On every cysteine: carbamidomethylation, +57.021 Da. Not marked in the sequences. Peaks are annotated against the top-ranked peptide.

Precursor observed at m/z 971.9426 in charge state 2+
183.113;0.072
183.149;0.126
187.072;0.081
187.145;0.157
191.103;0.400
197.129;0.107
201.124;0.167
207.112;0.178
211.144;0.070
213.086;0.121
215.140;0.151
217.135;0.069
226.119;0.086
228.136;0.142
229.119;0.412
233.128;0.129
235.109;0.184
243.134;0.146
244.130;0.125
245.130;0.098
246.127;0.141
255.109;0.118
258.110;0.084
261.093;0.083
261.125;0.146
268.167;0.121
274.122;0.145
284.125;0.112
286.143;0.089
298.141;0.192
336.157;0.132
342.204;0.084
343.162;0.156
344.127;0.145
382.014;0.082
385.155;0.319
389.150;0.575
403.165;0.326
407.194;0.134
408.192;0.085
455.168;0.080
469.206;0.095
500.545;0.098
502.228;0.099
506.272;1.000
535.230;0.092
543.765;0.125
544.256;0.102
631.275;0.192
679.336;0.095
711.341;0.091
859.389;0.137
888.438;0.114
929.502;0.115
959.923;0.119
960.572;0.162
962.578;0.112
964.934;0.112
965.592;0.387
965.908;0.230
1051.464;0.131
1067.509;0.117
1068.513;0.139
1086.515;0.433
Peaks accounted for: 191.103 [y2], 201.124 [a2], 229.119 [b2], 244.130 [y3-18], 336.157 [TAY internal], 343.162 [LDN internal], 385.155 [ECL-18 internal], 389.150 [b3], 403.165 [ECL internal], 407.194 [y4-18], 631.275 [b5], 859.389 [b7], 1068.513 [b9-18], 1086.515 [b9]
Best candidate: VECLELDNLMETAYATA, very likely, 90%
Chemical formula: C82H131N19O31S2
Monoisotopic mass: 1941.8700 Da
Precursor mass error: +0.3 ppm
Intensity explained: 34%
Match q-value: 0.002
Measured neutral mass: 1941.871 Da
Cleavage: one end was not made by the enzyme

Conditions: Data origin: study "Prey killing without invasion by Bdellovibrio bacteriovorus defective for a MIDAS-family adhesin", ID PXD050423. Conditions of this sample: organism: Escherichia coli prey with Bdellovibrio bacteriovorus predator; strain: B. bacteriovorus HD100 Δbd0875 on E. coli S17-1; material: empty bdelloplasts enriched by Percoll gradient; genotype: predator deletion of bd0875 (MIDAS adhesin). The proteins were cleaved with trypsin. The mass spectrometer used was Q Exactive, with HCD as the fragmentation method.